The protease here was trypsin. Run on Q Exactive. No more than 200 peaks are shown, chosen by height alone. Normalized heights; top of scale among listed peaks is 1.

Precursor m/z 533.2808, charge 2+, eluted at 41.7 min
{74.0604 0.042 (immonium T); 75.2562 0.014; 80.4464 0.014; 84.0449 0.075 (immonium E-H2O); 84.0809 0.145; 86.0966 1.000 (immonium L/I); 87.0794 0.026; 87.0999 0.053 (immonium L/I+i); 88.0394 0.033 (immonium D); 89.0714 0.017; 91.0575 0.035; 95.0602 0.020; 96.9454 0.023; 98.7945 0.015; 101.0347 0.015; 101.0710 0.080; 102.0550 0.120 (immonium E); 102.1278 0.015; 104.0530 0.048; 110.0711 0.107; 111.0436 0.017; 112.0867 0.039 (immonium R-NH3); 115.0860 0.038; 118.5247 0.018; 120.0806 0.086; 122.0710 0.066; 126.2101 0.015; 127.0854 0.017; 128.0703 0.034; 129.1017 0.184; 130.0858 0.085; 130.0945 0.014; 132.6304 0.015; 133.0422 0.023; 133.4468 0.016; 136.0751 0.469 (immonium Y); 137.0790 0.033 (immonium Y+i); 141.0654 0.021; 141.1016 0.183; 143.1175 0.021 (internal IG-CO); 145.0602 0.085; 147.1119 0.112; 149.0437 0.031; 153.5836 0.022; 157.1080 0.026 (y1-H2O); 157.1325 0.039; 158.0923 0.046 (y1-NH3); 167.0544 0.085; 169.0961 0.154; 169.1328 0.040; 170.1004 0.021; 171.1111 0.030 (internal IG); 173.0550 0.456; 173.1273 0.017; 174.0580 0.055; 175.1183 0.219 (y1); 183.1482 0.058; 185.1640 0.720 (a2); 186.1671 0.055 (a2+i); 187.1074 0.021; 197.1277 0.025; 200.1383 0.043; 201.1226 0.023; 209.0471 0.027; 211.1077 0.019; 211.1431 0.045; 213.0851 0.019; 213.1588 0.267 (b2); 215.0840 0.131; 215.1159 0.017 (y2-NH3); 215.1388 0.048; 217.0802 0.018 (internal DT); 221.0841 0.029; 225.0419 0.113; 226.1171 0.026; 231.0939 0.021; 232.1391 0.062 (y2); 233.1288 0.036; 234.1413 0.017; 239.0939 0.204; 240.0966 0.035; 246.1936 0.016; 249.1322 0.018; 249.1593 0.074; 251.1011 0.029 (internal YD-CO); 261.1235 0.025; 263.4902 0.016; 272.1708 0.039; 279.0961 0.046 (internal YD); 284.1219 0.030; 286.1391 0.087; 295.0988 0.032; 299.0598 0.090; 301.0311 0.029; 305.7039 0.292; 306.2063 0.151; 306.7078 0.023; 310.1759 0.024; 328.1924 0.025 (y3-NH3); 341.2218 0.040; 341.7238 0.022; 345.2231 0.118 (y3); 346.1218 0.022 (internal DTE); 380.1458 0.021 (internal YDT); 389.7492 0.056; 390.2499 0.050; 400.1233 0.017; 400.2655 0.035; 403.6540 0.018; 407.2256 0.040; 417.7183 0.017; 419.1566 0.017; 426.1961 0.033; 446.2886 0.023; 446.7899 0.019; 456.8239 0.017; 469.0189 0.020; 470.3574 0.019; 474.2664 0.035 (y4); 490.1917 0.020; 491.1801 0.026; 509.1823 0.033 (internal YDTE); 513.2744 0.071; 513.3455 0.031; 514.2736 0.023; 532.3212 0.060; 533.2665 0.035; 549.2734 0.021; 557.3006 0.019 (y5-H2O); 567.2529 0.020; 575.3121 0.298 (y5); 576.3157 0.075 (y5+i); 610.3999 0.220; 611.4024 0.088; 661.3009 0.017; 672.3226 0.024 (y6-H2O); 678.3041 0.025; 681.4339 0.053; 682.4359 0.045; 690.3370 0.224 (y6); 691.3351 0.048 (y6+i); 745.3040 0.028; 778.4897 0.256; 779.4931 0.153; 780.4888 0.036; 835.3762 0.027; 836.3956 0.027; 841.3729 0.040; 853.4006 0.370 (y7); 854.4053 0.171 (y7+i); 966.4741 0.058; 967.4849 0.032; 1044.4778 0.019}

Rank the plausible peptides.
VLYDTEIGR 99%

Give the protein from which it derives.
Uncharacterized protein (NITMOv2_1328, A0A0K2G9V9), residues 74 to 82.

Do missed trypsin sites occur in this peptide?
Count: 0.

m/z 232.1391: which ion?
What appears at m/z 232.1391 is y2, namely the last 2 residues (GR), charge 1+.